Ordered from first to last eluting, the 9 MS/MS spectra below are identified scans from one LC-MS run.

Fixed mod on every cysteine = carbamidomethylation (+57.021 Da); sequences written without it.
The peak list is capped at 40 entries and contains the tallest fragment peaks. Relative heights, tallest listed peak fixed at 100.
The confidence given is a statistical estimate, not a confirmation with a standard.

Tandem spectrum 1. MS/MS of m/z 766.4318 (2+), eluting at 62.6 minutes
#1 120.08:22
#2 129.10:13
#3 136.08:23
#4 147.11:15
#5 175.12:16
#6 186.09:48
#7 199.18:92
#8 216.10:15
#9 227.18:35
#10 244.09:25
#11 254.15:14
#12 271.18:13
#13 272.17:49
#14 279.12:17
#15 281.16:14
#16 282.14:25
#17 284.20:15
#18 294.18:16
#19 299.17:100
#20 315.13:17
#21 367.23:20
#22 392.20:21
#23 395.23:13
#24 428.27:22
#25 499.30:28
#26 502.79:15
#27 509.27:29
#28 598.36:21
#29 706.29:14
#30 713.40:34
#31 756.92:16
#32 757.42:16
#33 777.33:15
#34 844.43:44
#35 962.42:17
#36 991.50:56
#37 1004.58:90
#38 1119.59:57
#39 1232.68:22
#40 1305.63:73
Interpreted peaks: 147.11 = y1+ +K; 294.18 = y2+ +F; 1004.58 = y9+; 502.79 = y9++; 1232.68 = y11+ +ID; 186.09 = b2+ +QG; 299.17 = b3+ +I; 129.10 = y1-H2O+; 281.16 = b3-H2O+; 282.14 = b3-NH3+; 395.23 = b4-NH3+; 509.27 = b5-H2O+; 271.18 = a3+; 756.92 = prec-H2O++; 199.18 = internal-II-CO; 227.18 = internal-II; 284.20 = internal-GII; 120.08 = F immonium; 757.42 = prec-H2O++ iso1
Likeliest peptide: QGIIDPTTGQILFK at M+1, probable, 90%

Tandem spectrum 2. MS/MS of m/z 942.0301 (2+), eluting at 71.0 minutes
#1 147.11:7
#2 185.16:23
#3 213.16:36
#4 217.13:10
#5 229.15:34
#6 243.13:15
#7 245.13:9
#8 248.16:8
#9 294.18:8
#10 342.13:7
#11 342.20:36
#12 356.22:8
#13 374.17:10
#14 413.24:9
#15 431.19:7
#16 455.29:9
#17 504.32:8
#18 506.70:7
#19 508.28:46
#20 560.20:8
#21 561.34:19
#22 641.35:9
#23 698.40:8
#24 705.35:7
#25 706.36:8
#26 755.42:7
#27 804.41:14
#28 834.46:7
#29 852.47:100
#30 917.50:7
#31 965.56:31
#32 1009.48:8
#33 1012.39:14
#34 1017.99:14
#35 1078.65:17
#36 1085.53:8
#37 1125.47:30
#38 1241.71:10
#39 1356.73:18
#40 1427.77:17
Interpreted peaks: 147.11 = y1+ +K; 294.18 = y2+ +F; 504.32 = y4+ +PI; 561.34 = y5+ +G; 698.40 = y6+ +H; 755.42 = y7+ +G; 852.47 = y8+ +P; 965.56 = y9+ +I; 1078.65 = y10+ +I; 1241.71 = y11+ +Y; 1356.73 = y12+ +D; 1427.77 = y13+ +A; 213.16 = b2+ +VL; 342.20 = b3+ +E; 455.29 = b4+ +L; 641.35 = b6+ +AD; 804.41 = b7+ +Y; 917.50 = b8+ +I; 185.16 = a2+; 243.13 = internal-LE; 356.22 = internal-LEL
Likeliest peptide: VLELADYIIPGHGPIFK at M+1, secure, 99%

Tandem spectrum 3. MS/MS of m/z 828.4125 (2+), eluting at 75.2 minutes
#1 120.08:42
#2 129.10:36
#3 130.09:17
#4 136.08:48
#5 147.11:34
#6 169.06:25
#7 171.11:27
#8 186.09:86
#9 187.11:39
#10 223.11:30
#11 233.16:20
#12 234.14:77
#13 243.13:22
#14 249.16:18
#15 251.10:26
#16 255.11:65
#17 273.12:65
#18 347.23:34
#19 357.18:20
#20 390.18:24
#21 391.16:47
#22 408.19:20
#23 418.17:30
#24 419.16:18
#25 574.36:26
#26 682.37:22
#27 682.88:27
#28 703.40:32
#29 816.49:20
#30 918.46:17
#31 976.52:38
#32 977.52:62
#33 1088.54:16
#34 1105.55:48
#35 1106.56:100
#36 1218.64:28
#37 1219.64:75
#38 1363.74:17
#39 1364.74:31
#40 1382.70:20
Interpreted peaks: 147.11 = y1+ +K; 234.14 = y2+ +S; 347.23 = y3+ +I; 574.36 = y5+ +NL; 703.40 = y6+ +E; 816.49 = y7+ +I; 976.52 = y8+ +C; 1105.55 = y9+ +E; 1218.64 = y10+ +L; 186.09 = b2+ +AN; 273.12 = b3+ +S; 129.10 = y1-H2O+; 130.09 = y1-NH3+; 169.06 = b2-NH3+; 255.11 = b3-H2O+; 418.17 = b4-H2O+; 223.11 = internal-SY-CO; 243.13 = internal-LE; 251.10 = internal-SY; 357.18 = internal-IEN; 136.08 = Y immonium; 977.52 = y8+ iso1; 1106.56 = y9+ iso1; 1219.64 = y10+ iso1
Likeliest peptide: ANSYLECIENLISK at M+2, secure, 99%

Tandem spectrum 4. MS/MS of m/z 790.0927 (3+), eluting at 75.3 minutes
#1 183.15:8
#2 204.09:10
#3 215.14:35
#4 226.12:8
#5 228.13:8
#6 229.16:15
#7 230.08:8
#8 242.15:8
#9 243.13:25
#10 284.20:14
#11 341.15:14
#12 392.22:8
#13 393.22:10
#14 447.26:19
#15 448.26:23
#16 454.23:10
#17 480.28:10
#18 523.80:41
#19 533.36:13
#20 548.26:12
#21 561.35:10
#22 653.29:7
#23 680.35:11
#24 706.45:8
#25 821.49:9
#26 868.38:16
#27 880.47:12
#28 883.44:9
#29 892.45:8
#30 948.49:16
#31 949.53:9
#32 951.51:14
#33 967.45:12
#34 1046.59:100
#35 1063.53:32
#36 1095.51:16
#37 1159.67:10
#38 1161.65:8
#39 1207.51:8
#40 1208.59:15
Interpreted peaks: 480.28 = y4+; 706.45 = y6+ +IL; 949.53 = y8+ +QD; 1046.59 = y9+ +P; 523.80 = y9++; 1159.67 = y10+ +L; 653.29 = b5+; 868.38 = b7+ +SQ; 967.45 = b8+ +V; 1095.51 = b9+ +Q; 548.26 = b9++; 1208.59 = b10+ +L; 226.12 = internal-PQ; 228.13 = internal-QV; 242.15 = internal-QL; 341.15 = internal-PQD; 447.26 = internal-ILYG; 454.23 = internal-LPQD
Likeliest peptide: FKDFDSQVQLLPQDILYGIK at M+1, secure, 99%

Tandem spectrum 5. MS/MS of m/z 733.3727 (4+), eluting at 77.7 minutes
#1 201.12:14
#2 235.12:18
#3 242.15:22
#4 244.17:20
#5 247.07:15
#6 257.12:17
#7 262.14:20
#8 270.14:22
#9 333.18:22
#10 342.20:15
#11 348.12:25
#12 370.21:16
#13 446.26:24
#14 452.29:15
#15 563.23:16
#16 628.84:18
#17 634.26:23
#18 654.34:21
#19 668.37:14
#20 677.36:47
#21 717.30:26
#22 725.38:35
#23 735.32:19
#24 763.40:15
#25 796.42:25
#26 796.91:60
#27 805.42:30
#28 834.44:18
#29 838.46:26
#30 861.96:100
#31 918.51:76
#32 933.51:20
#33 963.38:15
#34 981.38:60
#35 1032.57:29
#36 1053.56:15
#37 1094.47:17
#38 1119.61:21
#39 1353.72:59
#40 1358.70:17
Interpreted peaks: 262.14 = y2+ +DK; 333.18 = y3+ +A; 446.26 = y4+ +L; 763.40 = y7+ +SMV; 834.44 = y8+ +A; 933.51 = y9+ +V; 1032.57 = y10+ +V; 1119.61 = y11+ +S; 628.84 = y12++ +H; 1353.72 = y13+ +P; 677.36 = y13++; 805.42 = y15++ +QQ; 861.96 = y16++ +L; 918.51 = y17++ +L; 563.23 = b5+; 634.26 = b6+ +A; 735.32 = b7+ +T; 981.38 = b9+ +MD; 1094.47 = b10+ +I; 796.42 = y15-H2O++; 796.91 = y15-NH3++; 717.30 = b7-H2O+; 963.38 = b9-H2O+; 235.12 = internal-PH; 242.15 = internal-LQ; 247.07 = internal-MD; 257.12 = internal-QQ; 342.20 = internal-DIL; 348.12 = internal-TMD; 370.21 = internal-LQQ
Likeliest peptide: MASCLATMDILLQQPHSVVASMVLADK at M+1, secure, 99%

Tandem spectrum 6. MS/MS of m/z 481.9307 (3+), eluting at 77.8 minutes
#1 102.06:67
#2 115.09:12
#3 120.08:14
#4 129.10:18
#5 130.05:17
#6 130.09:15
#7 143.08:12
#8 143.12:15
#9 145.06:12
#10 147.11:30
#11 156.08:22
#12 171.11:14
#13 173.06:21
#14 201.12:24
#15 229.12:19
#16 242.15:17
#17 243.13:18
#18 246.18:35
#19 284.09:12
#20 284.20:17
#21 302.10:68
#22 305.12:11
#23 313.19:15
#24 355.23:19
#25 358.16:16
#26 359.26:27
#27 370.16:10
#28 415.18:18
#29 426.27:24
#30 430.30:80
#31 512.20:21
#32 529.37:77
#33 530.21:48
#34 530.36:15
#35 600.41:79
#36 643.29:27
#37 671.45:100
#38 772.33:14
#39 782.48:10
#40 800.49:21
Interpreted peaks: 147.11 = y1+ +K; 246.18 = y2+ +V; 359.26 = y3+ +L; 430.30 = y4+ +A; 529.37 = y5+ +V; 600.41 = y6+ +A; 671.45 = y7+ +A; 800.49 = y8+ +E; 173.06 = b2+ +DG; 302.10 = b3+ +E; 415.18 = b4+ +L; 530.21 = b5+ +D; 643.29 = b6+ +L; 772.33 = b7+ +E; 129.10 = y1-H2O+; 130.09 = y1-NH3+; 782.48 = y8-H2O+; 284.09 = b3-H2O+; 512.20 = b5-H2O+; 145.06 = a2+; 115.09 = internal-AA-CO; 143.08 = internal-AA; 143.12 = internal-AV-CO; 171.11 = internal-AV; 201.12 = internal-LD-CO; 229.12 = internal-LD; 242.15 = internal-AAV; 243.13 = internal-EL; 284.20 = internal-VAL; 313.19 = internal-AAVA; 355.23 = internal-AVAL; 358.16 = internal-ELD; 102.06 = E immonium
Likeliest peptide: DGELDLEAAVALVK at M+1, secure, 99%

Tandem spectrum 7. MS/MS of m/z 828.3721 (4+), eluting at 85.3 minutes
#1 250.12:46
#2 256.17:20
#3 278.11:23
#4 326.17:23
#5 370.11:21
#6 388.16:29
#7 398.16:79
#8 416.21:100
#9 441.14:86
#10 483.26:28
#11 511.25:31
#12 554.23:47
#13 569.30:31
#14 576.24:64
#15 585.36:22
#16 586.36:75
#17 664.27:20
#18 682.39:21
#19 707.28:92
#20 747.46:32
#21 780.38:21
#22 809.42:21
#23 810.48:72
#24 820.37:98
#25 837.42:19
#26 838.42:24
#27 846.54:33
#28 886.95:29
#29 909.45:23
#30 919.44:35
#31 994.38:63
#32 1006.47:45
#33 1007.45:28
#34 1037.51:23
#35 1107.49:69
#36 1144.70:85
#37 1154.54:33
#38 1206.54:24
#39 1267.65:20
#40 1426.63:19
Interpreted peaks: 416.21 = y4+; 576.24 = y5+ +C; 707.28 = y6+ +M; 820.37 = y7+ +L; 919.44 = y8+ +V; 1006.47 = y9+ +S; 1426.63 = y13+; 278.11 = b2+ +NY; 994.38 = b9+; 1206.54 = b11+ +IV; 1007.45 = y19-H2O++; 250.12 = a2+
Likeliest peptide: NYDGDVQSDIVAQGYGSLGMMTSVLMCPDGK at M+2, probable, 90%

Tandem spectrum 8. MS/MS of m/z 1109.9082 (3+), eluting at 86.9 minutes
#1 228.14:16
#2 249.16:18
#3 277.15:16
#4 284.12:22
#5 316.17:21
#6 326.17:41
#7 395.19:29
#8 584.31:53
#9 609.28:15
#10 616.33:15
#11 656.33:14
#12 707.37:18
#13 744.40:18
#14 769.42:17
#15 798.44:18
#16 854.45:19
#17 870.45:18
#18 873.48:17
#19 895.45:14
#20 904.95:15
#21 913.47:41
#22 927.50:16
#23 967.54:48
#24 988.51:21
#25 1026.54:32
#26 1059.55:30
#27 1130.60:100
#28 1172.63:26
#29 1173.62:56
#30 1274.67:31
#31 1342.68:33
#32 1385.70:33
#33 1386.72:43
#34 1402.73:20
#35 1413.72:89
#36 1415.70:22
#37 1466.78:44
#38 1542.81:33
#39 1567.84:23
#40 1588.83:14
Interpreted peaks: 584.31 = y5+; 798.44 = y7+ +TI; 913.47 = y8+ +D; 1026.54 = y9+ +I; 1173.62 = y10+ +F; 1274.67 = y11+ +T; 1402.73 = y12+ +Q; 1588.83 = y14+ +SV; 277.15 = b2+ +YI; 854.45 = b8+; 967.54 = b9+ +I; 1130.60 = b10+ +Y; 1342.68 = b12+ +PD; 1413.72 = b13+ +A; 707.37 = b13++; 895.45 = y8-H2O+; 1385.70 = y12-NH3+; 904.95 = b17-NH3++; 249.16 = a2+; 228.14 = internal-NL; 284.12 = internal-PDA; 326.17 = internal-PVE
Likeliest peptide: YIVNLGHGIYPDAPVESVQTFIDTIHSIDL at M+1, probable, 90%

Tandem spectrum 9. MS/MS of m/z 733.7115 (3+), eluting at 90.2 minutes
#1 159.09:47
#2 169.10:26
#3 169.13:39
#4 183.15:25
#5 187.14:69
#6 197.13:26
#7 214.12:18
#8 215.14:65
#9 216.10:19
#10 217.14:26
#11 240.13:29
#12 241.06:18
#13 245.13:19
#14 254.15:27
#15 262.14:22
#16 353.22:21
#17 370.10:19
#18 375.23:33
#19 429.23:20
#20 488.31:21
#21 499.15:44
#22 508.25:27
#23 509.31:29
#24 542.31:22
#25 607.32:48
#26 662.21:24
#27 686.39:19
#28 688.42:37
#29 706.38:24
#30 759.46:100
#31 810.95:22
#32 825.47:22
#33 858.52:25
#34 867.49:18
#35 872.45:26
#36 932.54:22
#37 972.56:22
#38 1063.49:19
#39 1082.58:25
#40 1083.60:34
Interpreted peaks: 262.14 = y2+ +DK; 375.23 = y3+ +L; 488.31 = y4+ +L; 688.42 = y6+ +SL; 759.46 = y7+ +A; 858.52 = y8+ +V; 972.56 = y9+ +N; 215.14 = b2+ +TL; 429.23 = b4+ +VD; 542.31 = b5+ +L; 1063.49 = b10+; 197.13 = b2-H2O+; 187.14 = a2+; 214.12 = internal-NV
Likeliest peptide: TLVDLFDGSDYNVASLLLDK at M+1, secure, 98%

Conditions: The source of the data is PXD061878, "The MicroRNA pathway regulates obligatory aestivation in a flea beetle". This sample is of Psylliodes chrysocephalus origin. Sample conditions: material: whole body, adult females (pool of 4). The protease here was trypsin. Precursors were fragmented using HCD; instrument: Q Exactive.